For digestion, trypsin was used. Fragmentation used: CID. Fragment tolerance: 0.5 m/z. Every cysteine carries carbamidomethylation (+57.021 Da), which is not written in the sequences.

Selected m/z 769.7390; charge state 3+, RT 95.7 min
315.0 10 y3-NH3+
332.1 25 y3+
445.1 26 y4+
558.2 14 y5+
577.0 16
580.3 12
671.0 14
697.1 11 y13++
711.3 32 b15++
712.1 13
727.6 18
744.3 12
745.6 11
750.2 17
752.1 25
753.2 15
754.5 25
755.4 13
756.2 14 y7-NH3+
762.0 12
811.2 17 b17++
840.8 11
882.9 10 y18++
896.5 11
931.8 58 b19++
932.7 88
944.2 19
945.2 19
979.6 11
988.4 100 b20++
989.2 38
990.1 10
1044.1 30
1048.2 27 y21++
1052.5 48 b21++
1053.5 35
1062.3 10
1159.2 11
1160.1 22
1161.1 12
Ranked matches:
* LVDTNGAGDAFVGGFLSQLLQGK: probable, 90%
Modified residues: none
Elemental formula: C103H163N27O33
Precursor error: +2.0 ppm
Intensity explained: 43%
Observed mass: 2306.195 Da